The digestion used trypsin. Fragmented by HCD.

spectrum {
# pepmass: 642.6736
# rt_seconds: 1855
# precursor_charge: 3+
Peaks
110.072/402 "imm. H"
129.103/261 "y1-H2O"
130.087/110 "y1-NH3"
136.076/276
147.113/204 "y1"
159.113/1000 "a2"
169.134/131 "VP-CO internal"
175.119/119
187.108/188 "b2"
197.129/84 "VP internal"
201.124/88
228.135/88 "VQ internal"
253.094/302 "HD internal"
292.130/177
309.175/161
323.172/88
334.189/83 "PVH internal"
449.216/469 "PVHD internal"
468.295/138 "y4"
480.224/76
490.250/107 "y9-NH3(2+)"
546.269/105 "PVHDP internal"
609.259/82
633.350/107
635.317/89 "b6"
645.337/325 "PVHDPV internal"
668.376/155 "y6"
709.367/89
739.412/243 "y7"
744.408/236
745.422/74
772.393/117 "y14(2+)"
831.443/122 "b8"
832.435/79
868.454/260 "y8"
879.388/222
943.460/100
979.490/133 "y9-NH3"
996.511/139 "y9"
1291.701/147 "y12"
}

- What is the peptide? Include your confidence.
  {"SVPVHDPVVQEAAEHAIK": "high, 99%"}

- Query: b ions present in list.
  b2, b6 and b8.

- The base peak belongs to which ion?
  The identity of the m/z 159.113 peak is a2: the first 2 residues (SV), charge 1+, minus CO.